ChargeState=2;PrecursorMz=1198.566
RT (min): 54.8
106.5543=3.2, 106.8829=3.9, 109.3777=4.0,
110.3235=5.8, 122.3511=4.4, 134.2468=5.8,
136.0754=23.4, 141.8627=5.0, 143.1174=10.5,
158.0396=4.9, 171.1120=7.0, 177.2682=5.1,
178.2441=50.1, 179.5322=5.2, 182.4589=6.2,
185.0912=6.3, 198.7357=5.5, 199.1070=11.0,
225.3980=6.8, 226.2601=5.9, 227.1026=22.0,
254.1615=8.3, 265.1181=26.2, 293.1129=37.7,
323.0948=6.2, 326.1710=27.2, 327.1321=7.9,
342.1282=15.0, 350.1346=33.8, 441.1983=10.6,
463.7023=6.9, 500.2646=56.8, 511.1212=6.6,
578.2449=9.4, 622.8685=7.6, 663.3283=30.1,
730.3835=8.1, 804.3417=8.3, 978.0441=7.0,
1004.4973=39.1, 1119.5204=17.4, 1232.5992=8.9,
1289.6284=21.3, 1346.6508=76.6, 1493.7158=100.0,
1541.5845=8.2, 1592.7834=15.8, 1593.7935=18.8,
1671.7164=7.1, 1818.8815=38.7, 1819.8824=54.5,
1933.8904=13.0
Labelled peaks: [(1493.7158, "y13"), (1346.6508, "y12"), (500.2646, "y4"), (1819.8824, "y16 iso1"), (1004.4973, "y8"), (1818.8815, "y16"), (293.1129, "b2"), (350.1346, "b3"), (663.3283, "y5"), (326.1710, "int IDP"), (265.1181, "a2"), (136.0754, "Imm-Y"), (227.1026, "int PE"), (1289.6284, "y11"), (1593.7935, "y14 iso1"), (1119.5204, "y9"), (1592.7834, "y14"), (342.1282, "int DPE"), (199.1070, "int PE-CO"), (441.1983, "int DPEV"), (143.1174, "int GI-CO"), (578.2449, "b5"), (1232.5992, "y10"), (254.1615, "int PR"), (804.3417, "b7"), (171.1120, "int GI")]
What it could be:
#1 YEGIDPEVFGGIDNNLYPRPM 99%
Modified residues: none
Formula: C108H158N26O34S
Theoretical neutral mass: 2395.1154 Da
Matched intensity: 78%
Residues whose order the peaks leave open: Y1-E2, I4-D5, P6-E7, N14-L16, P18-M21

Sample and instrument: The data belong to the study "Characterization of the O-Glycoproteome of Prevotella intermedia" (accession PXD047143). Species of origin: Prevotella intermedia ATCC 25611 = DSM 20706. Recorded for this sample: strain: ATCC 25611. Enzyme used for proteolysis: trypsin. Spectra from Orbitrap Fusion Lumos.